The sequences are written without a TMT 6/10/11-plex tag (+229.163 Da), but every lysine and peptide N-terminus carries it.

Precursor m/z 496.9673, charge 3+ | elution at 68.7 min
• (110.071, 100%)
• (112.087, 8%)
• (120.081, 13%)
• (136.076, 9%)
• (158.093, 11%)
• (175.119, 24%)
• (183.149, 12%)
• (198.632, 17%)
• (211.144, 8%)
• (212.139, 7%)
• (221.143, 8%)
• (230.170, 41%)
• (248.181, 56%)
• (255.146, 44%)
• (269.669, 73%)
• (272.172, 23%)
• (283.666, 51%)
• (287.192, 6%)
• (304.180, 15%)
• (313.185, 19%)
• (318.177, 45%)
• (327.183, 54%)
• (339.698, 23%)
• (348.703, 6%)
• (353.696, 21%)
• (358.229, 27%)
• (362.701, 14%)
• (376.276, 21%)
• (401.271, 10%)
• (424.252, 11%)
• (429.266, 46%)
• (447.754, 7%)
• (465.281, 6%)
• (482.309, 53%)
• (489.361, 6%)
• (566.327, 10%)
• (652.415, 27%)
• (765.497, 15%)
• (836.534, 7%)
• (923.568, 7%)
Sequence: QAHSALGIPLPR, 0.99
Modified residues: only the fixed ones | Calculated monoisotopic mass: 1487.8775 Da | Precursor error: +1.7 ppm | Backbone bonds with an ion: 10 of 11 | Species: Homo sapiens | Measured neutral mass: 1487.880 Da | Residues whose order the peaks leave open: P9-L10
Ion assignments: 110.071: Imm-H | 327.183: b4 2+ | 482.309: y4 | 283.666: b3 2+ | 429.266: b2 | 318.177: b4-H2O 2+ | 255.146: y2-NH3 | 230.170: cleaved tag | 358.229: b1 | 652.415: y6 | 175.119: y1 | 272.172: y2 | 353.696: b5-H2O 2+ | 765.497: y7 | 362.701: b5 2+ | 183.149: int(IP-CO) | 158.093: y1-NH3 | 566.327: b3 | 401.271: a2 | 112.087: Imm-R-NH3 | 211.144: int(IP) | 447.754: b7 2+ | 923.568: y9 | 836.534: y8 | 465.281: y4-NH3

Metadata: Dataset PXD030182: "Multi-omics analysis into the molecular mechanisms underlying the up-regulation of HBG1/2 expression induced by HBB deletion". The sample derives from Homo sapiens. Protein digestion was performed with trypsin. Instrument: LTQ Orbitrap; fragmentation: HCD.